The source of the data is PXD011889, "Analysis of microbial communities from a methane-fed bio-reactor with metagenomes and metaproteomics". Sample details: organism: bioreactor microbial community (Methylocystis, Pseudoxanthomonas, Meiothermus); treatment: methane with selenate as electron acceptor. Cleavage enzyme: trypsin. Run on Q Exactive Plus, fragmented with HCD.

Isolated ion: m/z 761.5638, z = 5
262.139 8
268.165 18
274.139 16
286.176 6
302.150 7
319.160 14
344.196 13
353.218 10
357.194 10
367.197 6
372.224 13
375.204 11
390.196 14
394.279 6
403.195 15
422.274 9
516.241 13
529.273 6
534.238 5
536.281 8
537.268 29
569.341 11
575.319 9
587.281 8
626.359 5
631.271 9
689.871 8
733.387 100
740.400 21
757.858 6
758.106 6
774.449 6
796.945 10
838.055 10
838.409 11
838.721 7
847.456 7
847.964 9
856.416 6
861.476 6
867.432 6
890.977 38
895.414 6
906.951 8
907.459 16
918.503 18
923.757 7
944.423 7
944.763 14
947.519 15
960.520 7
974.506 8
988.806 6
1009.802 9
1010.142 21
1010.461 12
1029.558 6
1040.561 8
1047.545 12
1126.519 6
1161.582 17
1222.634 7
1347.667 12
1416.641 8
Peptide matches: {"TATFMPKPVFGDN[Deamidated]GSGM[Oxidation]HVHQSIWNEGKPVFAGDK": "45%", "TATFM[Oxidation]PKPVFGDN[Deamidated]GSGMHVHQSIWNEGKPVFAGDK": "5%"}
Localization is not certain.
Precursor neutral mass: 3802.783 Da
Ion assignments for the first candidate:
* 733.387 = y7+
* 537.268 = y5+
* 1010.142 = y28+++ M+1
* 918.503 = y9+
* 1161.582 = y11+
* 907.459 = y16++ M+1
* 274.139 = b3+
* 403.195 = b4-H2O+
* 390.196 = y4+
* 319.160 = y3+
* 944.763 = y26+++ M+1
* 516.241 = int(PVFGD)
* 344.196 = int(PVF)
* 1347.667 = y12+
* 1047.545 = y10+
* 375.204 = int(VFAG)
* 569.341 = int(PKPVF)
* 357.194 = int(MPK)
* 838.055 = y23+++
* 631.271 = int(PVFGDN[Deamidated])
* 422.274 = int(PKPV)
* 1009.802 = y28+++
* 587.281 = int(PVFAGD)
* 906.951 = y16++
* 262.139 = y2+
* 944.423 = y26+++
* 367.197 = y7++
* 895.414 = y25+++
* 861.476 = y8+
* 534.238 = b5-H2O+